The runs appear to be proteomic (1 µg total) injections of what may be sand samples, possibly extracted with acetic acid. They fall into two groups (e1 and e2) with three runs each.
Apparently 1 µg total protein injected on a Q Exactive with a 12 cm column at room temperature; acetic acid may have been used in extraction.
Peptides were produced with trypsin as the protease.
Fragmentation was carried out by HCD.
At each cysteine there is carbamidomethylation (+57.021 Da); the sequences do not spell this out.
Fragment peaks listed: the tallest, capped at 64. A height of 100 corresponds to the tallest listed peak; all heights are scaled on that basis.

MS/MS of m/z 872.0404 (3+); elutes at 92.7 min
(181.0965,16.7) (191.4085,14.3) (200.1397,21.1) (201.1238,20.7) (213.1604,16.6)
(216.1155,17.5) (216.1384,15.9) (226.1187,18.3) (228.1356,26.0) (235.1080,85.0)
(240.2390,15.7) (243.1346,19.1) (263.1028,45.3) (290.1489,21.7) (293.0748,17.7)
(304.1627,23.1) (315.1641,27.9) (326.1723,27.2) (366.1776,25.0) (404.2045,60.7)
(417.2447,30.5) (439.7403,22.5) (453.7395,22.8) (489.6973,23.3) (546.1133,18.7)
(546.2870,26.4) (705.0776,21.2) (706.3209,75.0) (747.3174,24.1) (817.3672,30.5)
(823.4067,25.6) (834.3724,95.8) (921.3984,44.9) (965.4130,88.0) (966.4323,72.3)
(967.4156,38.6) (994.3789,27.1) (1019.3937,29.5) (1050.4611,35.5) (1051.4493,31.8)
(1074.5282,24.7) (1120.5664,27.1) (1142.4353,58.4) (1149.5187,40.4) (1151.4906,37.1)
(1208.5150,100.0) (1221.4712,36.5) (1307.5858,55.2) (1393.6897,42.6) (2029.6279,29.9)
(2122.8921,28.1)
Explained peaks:
y7	834.3724
y6	706.3209
y8	921.3984
y10	1149.5187
b10	1221.4712
y9	1050.4611
y18-18^2	1051.4493
y7-17	817.3672
b8	1019.3937
internal LHD	366.1776
y2	290.1489
b2	243.1346
Possible sequences:
- ELHDMFMDMAMLVESQGEMVDR [90%]
Calculated monoisotopic mass: 2613.1042 Da; Bond coverage: 9 of 21; Order taken from the database: E1-L2, H3-D8, M9-A10, M11-L12, G17-V20, D21-R22